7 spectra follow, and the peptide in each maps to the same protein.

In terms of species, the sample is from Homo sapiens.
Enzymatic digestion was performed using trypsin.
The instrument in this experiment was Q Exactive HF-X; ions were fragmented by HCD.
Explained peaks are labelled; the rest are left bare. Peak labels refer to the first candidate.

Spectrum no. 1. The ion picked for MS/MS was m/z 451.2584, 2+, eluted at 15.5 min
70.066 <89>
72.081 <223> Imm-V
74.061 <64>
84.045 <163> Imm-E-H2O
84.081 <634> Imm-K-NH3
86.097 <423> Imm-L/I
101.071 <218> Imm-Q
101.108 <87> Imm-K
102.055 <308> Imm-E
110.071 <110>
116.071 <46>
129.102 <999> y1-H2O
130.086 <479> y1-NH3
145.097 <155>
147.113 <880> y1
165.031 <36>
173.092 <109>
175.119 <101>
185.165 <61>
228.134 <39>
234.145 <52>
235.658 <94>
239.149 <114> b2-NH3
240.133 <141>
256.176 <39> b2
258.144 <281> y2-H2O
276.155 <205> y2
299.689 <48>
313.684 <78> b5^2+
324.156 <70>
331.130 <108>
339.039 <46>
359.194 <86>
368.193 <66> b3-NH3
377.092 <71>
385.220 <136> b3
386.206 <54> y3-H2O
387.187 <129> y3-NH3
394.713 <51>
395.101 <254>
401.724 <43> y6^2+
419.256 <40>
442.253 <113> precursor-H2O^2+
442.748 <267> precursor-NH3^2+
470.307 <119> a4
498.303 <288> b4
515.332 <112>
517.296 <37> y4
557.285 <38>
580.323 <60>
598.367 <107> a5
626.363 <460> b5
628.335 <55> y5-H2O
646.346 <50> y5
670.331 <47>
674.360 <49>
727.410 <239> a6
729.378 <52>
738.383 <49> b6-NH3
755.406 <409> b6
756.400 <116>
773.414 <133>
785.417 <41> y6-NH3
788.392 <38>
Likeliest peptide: VREIQEK, probability 0.99

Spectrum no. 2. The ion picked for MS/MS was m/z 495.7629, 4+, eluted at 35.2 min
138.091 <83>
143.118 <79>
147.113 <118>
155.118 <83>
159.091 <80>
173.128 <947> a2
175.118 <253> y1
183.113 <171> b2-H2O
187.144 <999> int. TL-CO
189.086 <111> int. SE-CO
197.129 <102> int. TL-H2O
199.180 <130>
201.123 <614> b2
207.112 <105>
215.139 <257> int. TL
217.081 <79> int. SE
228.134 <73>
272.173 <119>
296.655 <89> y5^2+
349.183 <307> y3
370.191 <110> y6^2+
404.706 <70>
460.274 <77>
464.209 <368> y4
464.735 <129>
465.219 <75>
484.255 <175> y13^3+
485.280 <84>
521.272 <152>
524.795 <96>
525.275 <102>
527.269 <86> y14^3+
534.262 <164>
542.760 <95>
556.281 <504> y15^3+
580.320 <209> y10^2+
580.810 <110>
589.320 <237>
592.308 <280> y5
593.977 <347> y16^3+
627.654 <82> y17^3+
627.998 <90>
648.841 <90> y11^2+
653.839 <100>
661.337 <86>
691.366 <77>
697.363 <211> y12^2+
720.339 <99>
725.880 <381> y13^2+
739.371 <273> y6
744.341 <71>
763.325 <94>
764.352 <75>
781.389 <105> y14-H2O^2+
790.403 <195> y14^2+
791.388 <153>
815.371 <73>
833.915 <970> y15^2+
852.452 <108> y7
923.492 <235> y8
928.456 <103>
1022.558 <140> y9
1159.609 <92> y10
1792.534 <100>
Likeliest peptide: VTLSEGPHHVALFKDSSR, probability 0.99

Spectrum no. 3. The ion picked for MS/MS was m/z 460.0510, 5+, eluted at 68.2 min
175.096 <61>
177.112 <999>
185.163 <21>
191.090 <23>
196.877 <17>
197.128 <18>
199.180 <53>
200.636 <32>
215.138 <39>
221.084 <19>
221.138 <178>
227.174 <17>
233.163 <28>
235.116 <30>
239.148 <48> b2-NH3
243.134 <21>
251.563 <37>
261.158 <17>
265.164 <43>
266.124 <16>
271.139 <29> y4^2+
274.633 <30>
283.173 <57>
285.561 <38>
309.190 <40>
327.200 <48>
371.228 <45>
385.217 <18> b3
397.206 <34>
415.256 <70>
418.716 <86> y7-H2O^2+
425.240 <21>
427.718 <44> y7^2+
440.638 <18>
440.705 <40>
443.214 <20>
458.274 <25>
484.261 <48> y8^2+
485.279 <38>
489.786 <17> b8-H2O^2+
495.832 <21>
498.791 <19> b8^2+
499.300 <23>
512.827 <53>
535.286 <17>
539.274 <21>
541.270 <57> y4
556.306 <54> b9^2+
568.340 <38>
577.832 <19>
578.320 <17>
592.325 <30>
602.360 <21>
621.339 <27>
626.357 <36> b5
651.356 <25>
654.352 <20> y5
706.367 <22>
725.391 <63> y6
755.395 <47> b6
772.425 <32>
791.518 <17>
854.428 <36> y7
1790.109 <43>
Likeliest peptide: VREIQEKLDAFIEALHQEK, probability 0.99

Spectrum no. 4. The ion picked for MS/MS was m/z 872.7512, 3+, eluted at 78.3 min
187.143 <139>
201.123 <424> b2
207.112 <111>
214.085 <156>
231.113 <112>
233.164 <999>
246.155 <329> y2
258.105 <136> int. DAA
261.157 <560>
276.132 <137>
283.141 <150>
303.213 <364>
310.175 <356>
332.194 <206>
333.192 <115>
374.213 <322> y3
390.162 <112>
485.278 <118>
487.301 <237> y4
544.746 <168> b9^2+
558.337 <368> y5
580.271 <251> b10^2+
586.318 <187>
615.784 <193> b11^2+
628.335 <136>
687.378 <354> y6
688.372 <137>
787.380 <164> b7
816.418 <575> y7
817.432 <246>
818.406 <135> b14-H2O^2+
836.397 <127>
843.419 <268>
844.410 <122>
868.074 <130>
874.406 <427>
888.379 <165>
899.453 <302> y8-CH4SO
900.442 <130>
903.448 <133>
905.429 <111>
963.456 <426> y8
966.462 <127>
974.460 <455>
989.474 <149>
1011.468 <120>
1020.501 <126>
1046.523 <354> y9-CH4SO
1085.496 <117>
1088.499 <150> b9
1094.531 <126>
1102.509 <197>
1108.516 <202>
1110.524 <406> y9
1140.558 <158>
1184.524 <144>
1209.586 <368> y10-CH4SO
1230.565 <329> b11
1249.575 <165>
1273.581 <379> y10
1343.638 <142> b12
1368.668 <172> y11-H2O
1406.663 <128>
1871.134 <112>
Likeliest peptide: SISDKQQWDAAIYFM[+15.9949]EEALQAR, probability 0.99

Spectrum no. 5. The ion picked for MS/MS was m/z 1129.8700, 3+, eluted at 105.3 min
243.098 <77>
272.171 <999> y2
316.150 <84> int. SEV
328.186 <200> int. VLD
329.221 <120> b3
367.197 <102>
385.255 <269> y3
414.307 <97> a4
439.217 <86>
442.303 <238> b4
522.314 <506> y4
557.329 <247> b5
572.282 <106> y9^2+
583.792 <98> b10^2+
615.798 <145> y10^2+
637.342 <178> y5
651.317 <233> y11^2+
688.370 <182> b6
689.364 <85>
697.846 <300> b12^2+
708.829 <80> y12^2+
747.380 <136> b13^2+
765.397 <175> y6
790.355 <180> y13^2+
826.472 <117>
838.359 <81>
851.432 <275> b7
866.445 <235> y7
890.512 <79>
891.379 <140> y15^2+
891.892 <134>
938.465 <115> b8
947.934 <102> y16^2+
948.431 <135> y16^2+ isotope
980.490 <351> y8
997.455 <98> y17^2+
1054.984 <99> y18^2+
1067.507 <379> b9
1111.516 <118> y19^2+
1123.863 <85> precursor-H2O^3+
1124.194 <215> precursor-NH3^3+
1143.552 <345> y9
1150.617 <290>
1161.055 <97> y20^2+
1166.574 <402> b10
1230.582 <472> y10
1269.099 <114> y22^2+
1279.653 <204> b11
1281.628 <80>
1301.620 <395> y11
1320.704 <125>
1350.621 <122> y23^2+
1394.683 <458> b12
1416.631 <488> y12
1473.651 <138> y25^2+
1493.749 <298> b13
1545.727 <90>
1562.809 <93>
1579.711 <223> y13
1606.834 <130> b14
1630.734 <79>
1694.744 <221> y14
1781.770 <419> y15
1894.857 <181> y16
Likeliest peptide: KSLIDMYSEVLDVLSDYDASYNTQDHLPR, probability 0.99

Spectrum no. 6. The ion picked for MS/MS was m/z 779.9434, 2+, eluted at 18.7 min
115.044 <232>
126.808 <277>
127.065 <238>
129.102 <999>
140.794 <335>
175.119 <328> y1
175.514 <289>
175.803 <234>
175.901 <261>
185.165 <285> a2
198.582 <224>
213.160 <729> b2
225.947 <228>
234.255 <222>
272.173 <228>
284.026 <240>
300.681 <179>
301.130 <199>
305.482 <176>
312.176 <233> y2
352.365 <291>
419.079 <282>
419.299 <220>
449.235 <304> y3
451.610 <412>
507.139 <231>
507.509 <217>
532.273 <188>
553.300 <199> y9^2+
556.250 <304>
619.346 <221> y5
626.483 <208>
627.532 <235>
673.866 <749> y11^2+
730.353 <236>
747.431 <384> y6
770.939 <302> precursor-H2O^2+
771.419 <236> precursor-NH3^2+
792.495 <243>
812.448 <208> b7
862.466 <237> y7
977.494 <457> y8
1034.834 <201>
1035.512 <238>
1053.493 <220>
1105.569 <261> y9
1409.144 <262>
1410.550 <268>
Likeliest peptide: LVLQKDDKGIHHR, probability 0.99

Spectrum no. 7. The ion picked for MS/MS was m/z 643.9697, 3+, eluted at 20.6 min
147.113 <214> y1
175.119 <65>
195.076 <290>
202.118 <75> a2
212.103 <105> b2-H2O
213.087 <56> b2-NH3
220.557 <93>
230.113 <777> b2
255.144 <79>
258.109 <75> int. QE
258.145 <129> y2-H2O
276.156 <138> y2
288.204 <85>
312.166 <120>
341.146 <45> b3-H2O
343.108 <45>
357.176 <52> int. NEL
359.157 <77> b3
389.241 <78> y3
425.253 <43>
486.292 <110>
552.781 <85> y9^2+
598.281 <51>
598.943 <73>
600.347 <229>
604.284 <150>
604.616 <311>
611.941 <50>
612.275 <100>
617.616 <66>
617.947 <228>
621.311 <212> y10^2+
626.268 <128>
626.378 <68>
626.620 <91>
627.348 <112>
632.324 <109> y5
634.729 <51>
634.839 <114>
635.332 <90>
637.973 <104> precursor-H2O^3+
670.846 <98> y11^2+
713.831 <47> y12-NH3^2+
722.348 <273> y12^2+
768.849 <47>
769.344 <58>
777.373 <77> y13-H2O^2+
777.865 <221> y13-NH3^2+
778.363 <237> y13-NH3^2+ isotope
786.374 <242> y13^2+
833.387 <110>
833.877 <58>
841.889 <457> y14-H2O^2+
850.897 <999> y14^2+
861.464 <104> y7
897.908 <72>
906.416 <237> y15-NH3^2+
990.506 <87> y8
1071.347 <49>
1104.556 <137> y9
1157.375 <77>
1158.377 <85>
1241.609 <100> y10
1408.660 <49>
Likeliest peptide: TQEQCVHNETKNELEK, probability 0.99

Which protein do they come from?
Dynamin-like GTPase OPA1, mitochondrial (OPA1, O60313).

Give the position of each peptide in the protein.
LVLQKDDKGIHHR (246-258), KSLIDMYSEVLDVLSDYDASYNTQDHLPR (262-290), VTLSEGPHHVALFKDSSR (329-346), SISDKQQWDAAIYFMEEALQAR (734-755), TQEQCVHNETKNELEK (782-797), VREIQEK (942-948), VREIQEKLDAFIEALHQEK (942-960).

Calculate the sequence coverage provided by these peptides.
117 of the 960 residues, or 12%.